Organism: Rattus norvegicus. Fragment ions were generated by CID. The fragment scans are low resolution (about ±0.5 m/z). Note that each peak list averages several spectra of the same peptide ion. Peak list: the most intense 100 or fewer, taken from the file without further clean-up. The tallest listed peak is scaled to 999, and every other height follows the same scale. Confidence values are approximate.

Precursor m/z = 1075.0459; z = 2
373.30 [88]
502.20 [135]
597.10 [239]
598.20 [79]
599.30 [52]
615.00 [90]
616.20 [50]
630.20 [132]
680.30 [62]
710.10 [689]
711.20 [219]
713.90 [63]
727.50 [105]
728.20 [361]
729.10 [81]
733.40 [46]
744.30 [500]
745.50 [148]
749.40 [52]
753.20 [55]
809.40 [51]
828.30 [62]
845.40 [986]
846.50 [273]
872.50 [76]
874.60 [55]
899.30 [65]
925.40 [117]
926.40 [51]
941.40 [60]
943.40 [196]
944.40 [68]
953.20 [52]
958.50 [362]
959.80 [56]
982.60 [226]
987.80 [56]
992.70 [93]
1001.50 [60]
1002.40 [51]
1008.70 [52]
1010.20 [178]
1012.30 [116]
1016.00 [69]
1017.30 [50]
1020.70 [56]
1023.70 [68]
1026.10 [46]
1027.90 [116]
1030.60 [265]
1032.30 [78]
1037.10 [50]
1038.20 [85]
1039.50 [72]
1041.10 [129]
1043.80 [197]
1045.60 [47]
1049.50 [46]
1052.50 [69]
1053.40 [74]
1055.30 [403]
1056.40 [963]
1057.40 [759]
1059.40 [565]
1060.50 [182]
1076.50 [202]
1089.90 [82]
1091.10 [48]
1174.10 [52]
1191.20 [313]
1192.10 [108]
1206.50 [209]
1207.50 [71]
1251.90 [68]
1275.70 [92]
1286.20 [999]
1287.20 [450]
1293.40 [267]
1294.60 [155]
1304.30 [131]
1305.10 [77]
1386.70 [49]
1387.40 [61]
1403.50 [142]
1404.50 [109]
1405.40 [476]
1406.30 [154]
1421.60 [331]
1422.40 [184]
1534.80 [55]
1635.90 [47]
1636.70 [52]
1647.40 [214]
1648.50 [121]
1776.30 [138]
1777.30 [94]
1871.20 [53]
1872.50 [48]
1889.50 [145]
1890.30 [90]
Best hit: C(+39.99)LQETIQSFTLTNQELLK (secure)
Modified residues: cyclised carbamidomethylation on C1; Source protein: Transmembrane protein 214 (Tmem214, A1L1L2); Organism: Rattus norvegicus; Order not shown by the fragments: C1-E4, L17-K18
Fragment annotation: 373.30 y3, 502.20 y4, 597.10 b5-H2O, 615.00 b5, 630.20 y5, 710.10 b6-H2O, 728.20 b6, 729.10 b6 M+1, 744.30 y6, 845.40 y7, 846.50 y7 M+1, 925.40 b8-H2O, 941.40 y8-NH3, 943.40 b8, 944.40 b8 M+1, 958.50 y8, 1059.40 y9, 1060.50 y9 M+1, 1191.20 b10, 1192.10 b10 M+1, 1206.50 y10, 1207.50 y10 M+1, 1293.40 y11, 1294.60 y11 M+1, 1304.30 b11, 1387.40 b12-H2O, 1403.50 y12-H2O, 1404.50 y12-H2O M+1, 1405.40 b12, 1406.30 b12 M+1, 1421.60 y12, 1422.40 y12 M+1, 1534.80 y13, 1635.90 y14, 1647.40 b14, 1648.50 b14 M+1, 1889.50 b16, 1890.30 b16 M+1